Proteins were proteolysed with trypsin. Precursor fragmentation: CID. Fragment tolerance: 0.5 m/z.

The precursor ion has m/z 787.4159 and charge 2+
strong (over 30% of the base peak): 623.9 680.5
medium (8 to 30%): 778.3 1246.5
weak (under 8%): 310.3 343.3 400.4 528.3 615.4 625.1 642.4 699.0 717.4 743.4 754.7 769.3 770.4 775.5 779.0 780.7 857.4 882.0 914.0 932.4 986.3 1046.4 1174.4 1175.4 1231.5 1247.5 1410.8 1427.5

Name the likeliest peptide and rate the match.
#1 ITLPYESQNQGPVK | confident, 99%

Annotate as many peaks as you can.
400.4 y4
528.3 y5
623.9 y11++
642.4 y6
680.5 y12++
717.4 b6
778.3 precursor-H2O++
857.4 y8
932.4 b8
986.3 y9
1046.4 b9
1174.4 b10
1175.4 b10 iso1
1231.5 b11
1246.5 y11
1247.5 y11 iso1
1427.5 b13

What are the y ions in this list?
y4, y5, y6, y8, y9, y11 and y12.

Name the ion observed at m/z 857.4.
What appears at m/z 857.4 is y8, namely the last 8 residues (SQNQGPVK), charge 1+.